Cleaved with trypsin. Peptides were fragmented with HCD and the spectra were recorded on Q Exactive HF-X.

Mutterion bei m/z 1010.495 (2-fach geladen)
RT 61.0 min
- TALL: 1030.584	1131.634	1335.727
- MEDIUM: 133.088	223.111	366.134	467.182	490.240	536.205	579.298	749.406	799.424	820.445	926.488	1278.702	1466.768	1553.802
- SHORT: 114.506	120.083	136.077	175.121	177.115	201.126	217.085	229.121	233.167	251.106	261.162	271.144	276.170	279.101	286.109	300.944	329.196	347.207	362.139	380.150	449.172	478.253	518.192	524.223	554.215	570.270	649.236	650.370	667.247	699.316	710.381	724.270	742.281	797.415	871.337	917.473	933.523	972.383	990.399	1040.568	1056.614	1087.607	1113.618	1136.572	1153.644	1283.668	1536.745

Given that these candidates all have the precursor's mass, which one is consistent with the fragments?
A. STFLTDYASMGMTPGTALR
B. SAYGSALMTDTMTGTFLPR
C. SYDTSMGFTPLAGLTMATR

SYDTSMGFTPLAGLTMATR, option C. The b and y ion matches total 1 for A, 1 for B and 20 for C.

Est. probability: 99%
Peak annotations: 175.121 is y1, 276.170 is y2, 347.207 is y3, 478.253 is y4, 579.298 is y5, 749.406 is y7, 820.445 is y8, 933.523 is y9, 1030.584 is y10, 1131.634 is y11, 1278.702 is y12, 1335.727 is y13, 1466.768 is y14, 1553.802 is y15, 251.106 is b2, 366.134 is b3, 467.182 is b4, 554.215 is b5, 742.281 is b7, 990.399 is b9, 329.196 is y3-H2O, 1113.618 is y11-H2O, 449.172 is b4-H2O, 536.205 is b5-H2O, 667.247 is b6-H2O, 724.270 is b7-H2O, 871.337 is b8-H2O, 972.383 is b9-H2O, 223.111 is a2, 217.085 is int. DT, 279.101 is int. YD, 362.139 is int. YDT-H2O, 380.150 is int. YDT, 120.083 is imm F, 136.077 is imm Y